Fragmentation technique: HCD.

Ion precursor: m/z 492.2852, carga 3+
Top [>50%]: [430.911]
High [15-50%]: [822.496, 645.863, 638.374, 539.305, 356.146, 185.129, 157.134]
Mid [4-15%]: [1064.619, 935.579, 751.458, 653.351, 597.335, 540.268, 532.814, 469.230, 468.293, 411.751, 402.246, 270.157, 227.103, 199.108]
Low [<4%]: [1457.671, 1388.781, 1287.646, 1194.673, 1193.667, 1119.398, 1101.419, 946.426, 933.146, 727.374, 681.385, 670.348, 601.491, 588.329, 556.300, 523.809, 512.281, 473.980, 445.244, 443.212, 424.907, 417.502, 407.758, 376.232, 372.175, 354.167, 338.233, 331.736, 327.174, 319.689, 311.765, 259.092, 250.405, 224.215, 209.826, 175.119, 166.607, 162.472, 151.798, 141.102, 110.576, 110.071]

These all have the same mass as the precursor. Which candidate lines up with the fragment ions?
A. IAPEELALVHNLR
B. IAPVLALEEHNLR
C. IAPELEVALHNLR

IAPEELALVHNLR, choice A. The b and y ions that match come to 21 for A, 9 for B and 14 for C.

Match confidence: 99%
Peak labels:
* 175.119 = y1+
* 402.246 = y3+
* 539.305 = y4+
* 270.157 = y4++
* 638.374 = y5+
* 319.689 = y5++
* 751.458 = y6+
* 376.232 = y6++
* 822.496 = y7+
* 411.751 = y7++
* 935.579 = y8+
* 468.293 = y8++
* 1064.619 = y9+
* 532.814 = y9++
* 1193.667 = y10+
* 597.335 = y10++
* 645.863 = y11++
* 430.911 = y11+++
* 681.385 = y12++
* 185.129 = b2+
* 540.268 = b5+
* 653.351 = b6+
* 523.809 = y9-H2O++
* 588.329 = y10-H2O++
* 157.134 = a2+
* 199.108 = internal PE-CO
* 227.103 = internal PE
* 259.092 = internal EE
* 354.167 = internal EEL-H2O
* 356.146 = internal PEE
* 372.175 = internal EEL
* 443.212 = internal EELA
* 469.230 = internal PEEL
* 110.071 = immonium H
* 1194.673 = y10+ M+1